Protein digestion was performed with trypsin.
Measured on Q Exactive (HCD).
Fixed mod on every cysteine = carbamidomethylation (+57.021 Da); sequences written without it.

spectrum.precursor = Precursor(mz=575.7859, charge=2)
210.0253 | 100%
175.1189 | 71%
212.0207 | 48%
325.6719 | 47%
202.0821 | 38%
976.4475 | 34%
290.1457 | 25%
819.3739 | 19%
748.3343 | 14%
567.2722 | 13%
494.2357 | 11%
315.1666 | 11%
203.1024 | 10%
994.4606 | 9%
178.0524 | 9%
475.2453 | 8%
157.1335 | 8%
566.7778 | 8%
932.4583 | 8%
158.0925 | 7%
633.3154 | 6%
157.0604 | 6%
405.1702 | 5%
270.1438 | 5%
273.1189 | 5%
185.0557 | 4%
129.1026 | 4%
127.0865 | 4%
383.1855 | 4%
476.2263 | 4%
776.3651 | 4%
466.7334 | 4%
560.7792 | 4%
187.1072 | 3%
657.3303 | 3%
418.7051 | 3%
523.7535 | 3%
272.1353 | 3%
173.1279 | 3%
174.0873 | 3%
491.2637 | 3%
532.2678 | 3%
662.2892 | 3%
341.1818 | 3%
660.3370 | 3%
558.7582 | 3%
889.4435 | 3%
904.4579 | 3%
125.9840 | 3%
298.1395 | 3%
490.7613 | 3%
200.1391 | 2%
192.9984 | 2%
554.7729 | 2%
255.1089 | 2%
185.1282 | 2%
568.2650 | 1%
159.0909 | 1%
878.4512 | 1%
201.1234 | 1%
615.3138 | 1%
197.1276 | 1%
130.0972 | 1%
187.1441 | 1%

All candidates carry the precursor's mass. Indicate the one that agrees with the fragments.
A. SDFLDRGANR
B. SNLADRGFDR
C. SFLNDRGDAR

(B)
Matched b and y ions by option: 3 for A, 12 for B and 3 for C.

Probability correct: 0.99
What each peak is: 157.13 = int LA-28 | 158.09 = y1-17 | 174.09 = a2 | 175.12 = y1 | 185.06 = b2-17 | 185.13 = int LA | 202.08 = b2 | 272.14 = y2-18 | 273.12 = y2-17 | 290.15 = y2 | 298.14 = b3-17 | 315.17 = b3 | 325.67 = y5(2+) | 383.19 = y6(2+) | 418.71 = y7(2+) | 466.73 = y8-17(2+) | 475.25 = y8(2+) | 476.23 = y4-18 | 494.24 = y4 | 523.75 = y9-17(2+) | 532.27 = y9(2+) | 566.78 = parent-18(2+) | 567.27 = parent-17(2+) | 633.32 = y5-17 | 657.33 = b6 | 748.33 = y6-17 | 819.37 = y7-17 | 932.46 = y8-17 | 976.45 = b9